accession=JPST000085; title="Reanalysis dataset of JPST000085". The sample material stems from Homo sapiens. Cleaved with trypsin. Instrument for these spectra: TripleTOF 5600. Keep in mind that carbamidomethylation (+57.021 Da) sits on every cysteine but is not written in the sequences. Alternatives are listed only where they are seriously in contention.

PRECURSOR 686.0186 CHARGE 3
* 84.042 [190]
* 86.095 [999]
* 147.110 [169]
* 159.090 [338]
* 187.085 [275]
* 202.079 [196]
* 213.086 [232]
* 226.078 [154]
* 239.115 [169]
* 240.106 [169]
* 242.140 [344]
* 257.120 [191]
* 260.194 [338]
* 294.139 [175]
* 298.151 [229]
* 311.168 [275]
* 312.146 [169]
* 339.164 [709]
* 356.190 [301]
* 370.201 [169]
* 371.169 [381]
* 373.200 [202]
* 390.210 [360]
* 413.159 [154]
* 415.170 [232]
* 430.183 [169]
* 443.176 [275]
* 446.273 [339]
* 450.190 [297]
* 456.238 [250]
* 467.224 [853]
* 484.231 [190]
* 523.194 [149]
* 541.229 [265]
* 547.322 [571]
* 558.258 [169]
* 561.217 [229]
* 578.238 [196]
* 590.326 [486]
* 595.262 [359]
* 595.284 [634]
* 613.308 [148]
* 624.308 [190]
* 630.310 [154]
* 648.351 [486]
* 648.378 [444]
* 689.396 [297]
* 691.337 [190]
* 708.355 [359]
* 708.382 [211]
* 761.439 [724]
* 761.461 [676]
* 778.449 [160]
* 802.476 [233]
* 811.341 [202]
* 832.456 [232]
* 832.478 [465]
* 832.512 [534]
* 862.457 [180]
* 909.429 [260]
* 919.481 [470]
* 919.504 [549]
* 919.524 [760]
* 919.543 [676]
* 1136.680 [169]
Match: [-17.0265]-QNLQQLNSDISAITTWLK, secure
Formula: C91H146N24O30 | Explained intensity: 45% | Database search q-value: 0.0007 | Protein match: Nesprin-2 (SYNE2, Q8WXH0) | Position in protein: 6551-6568 | Precursor neutral mass: 2055.034 Da | Stretches of unproven order: Q1-N2, N7-S8, D9-I10
Marked peaks: y1 = 147.110, y2 = 260.194, y3 = 446.273, y4 = 547.322, y5 = 648.378, y6 = 761.461, y7 = 832.478, y8 = 919.524, b2 = 226.078, b3 = 339.164, b4 = 467.224, b5 = 595.284, b6 = 708.355, b8 = 909.429, b4-NH3 = 450.190, b6-NH3 = 691.337, a3 = 311.168, internal NS = 202.079, internal QQ = 257.120, internal NLQ = 356.190, imm L/I = 86.095, imm W = 159.090